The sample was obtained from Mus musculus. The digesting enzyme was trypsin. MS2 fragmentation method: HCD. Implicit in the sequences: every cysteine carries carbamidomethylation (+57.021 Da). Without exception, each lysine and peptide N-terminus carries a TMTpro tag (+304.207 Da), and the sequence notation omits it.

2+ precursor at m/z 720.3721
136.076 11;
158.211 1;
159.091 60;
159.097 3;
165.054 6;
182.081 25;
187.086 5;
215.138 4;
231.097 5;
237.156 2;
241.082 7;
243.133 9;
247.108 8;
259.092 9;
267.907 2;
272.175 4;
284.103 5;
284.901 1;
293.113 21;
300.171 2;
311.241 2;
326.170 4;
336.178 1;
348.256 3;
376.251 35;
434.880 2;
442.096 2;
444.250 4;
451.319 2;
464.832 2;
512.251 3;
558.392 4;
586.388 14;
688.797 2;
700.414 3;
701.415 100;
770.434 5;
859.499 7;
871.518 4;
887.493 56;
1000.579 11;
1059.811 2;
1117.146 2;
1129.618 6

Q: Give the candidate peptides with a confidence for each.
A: APIDWIEEY, 0.99

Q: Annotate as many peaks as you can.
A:
136.076	Y immonium
159.091	W immonium
182.081	y1
215.138	int(IE-CO)
231.097	int(EE-CO)
241.082	int(EE-H2O)
243.133	int(IE)
259.092	int(EE)
272.175	int(WI-CO)
293.113	y2-H2O
300.171	int(WI)
326.170	int(PID)
348.256	a1
376.251	b1
512.251	int(PIDW)
558.392	a3
586.388	b3
701.415	b4
859.499	a5
887.493	b5
1000.579	b6
1129.618	b7

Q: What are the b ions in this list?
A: b1, b3, b4, b5, b6 and b7.

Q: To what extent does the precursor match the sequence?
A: Expected m/z 720.3725; deviation -0.6 ppm.

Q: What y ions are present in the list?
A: y1.

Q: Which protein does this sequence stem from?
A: Alpha-1,3/1,6-mannosyltransferase ALG2 (Alg2, Q9DBE8), residues 157 to 165.